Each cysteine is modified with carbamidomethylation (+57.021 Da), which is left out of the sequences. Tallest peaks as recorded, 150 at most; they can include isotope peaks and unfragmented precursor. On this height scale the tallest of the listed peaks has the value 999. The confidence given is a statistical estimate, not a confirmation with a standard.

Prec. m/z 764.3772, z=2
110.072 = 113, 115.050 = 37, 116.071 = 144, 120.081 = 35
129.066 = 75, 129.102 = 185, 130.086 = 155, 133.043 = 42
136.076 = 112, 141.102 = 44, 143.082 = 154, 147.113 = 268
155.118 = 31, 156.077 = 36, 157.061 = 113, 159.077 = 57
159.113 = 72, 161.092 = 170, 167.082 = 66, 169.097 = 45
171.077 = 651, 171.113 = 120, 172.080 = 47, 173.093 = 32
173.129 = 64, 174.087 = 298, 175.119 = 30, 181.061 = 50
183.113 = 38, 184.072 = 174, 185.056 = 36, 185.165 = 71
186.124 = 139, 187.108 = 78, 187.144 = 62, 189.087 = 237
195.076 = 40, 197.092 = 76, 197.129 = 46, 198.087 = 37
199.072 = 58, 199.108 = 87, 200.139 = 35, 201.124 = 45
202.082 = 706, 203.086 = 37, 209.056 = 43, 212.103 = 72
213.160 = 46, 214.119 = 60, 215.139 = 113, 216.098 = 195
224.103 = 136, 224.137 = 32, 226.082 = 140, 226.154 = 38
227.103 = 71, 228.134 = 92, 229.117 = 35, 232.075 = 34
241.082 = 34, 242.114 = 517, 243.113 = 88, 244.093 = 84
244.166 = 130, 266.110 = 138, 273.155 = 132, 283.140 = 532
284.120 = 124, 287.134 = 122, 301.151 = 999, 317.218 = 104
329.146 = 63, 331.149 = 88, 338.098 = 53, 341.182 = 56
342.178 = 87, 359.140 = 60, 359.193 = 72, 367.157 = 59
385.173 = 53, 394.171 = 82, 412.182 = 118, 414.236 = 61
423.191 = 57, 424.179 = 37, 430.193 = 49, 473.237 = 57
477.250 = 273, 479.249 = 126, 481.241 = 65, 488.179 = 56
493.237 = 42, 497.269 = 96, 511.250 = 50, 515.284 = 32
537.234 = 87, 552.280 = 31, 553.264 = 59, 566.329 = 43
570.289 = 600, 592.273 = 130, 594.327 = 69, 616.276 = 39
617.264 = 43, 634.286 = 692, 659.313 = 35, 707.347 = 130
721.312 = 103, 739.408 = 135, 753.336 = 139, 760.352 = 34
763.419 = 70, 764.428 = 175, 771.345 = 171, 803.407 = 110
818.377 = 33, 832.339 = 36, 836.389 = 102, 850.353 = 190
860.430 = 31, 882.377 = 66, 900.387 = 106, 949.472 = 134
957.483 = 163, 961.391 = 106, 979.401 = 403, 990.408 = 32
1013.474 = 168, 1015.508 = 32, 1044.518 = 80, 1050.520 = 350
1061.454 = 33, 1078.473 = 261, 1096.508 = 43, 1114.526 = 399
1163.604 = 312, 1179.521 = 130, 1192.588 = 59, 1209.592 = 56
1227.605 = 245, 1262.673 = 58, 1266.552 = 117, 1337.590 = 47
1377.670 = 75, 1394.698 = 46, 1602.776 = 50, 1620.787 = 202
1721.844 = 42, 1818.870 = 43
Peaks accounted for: [(301.151, "b3"), (202.082, "b2"), (634.286, "y5"), (570.289, "y5-CH4SO"), (283.140, "b3-H2O"), (1114.526, "y9"), (1050.520, "y9-CH4SO"), (1163.604, "y10-CH4SO"), (174.087, "a2"), (147.113, "y1"), (1227.605, "y10"), (129.102, "y1-H2O"), (184.072, "b2-H2O"), (771.345, "y6"), (1013.474, "y8"), (130.086, "y1-NH3"), (753.336, "y6-H2O"), (949.472, "y8-CH4SO"), (273.155, "a3"), (707.347, "y6-CH4SO"), (110.072, "imm. H"), (900.387, "y7"), (836.389, "y7-CH4SO"), (497.269, "b5-H2O"), (537.234, "y4"), (359.193, "y3-CH4SO"), (882.377, "y7-H2O"), (481.241, "internal TLEH"), (414.236, "b4"), (359.140, "internal PNM[Oxidation]"), (1262.673, "y11-CH4SO"), (473.237, "y4-CH4SO"), (423.191, "y3"), (1209.592, "y10-H2O"), (488.179, "internal PNM[Oxidation]E"), (617.264, "y5-NH3"), (1096.508, "y9-H2O"), (616.276, "y5-H2O"), (203.086, "b2 M+1"), (185.056, "b2-NH3"), (515.284, "b5")]
Candidate: NSVLTLEHPNM[Oxidation]EK (confidence 99%)
Chemical formula: C64H106N18O23S
Error: -0.0 ppm
Share of listed intensity explained: 44%

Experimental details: The study covers Spodoptera frugiperda and Trichoplusia ni. Sample details: strain: Sf21; material: cells; extract: tryptic peptides, high pH reversed-phase prefractionated; method: MaxQuant Andromeda peak list, HCD FTMS. Peptides were produced with trypsin as the protease. Multiply charged fragments may be listed at their singly charged m/z, since the data were charge-deconvoluted.